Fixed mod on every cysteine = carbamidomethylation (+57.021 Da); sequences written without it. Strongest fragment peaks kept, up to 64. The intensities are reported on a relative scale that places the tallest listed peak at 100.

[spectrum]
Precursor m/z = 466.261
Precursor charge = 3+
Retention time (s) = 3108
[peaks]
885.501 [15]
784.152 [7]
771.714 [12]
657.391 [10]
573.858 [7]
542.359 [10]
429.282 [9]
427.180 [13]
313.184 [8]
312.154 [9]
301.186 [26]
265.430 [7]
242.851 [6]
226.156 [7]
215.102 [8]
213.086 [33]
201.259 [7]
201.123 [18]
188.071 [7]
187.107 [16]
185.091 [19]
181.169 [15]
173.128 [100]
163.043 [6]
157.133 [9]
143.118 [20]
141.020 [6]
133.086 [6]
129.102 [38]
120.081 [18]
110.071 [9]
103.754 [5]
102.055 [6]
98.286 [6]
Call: SLPDVDLDLKGPK - 0.99
Chemical formula: C62H105N15O21; Monoisotopic mass: 1395.7609 Da; Bond coverage: 6 of 12; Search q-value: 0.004; Protein match: AHNAK nucleoprotein (Ahnak, E9Q616); Organism: Mus musculus; Precursor neutral mass: 1395.761 Da; Specificity: one end was not made by the enzyme; Order not fixed by the main ion series: S1-L2, P3-V5, D6-L7, G11-K13
Interpreted peaks: y1-H2O = 129.102; a2 = 173.128; b2 = 201.123; y2-H2O = 226.156; y3 = 301.186; internal PDV = 312.154; internal PDVD = 427.180; y4 = 429.282; y5 = 542.359; y6 = 657.391; y8 = 885.501

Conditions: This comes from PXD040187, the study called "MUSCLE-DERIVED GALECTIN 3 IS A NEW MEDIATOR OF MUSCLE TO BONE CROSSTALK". Biological source: Mus musculus. Digestion was done with trypsin. MS used: Q Exactive.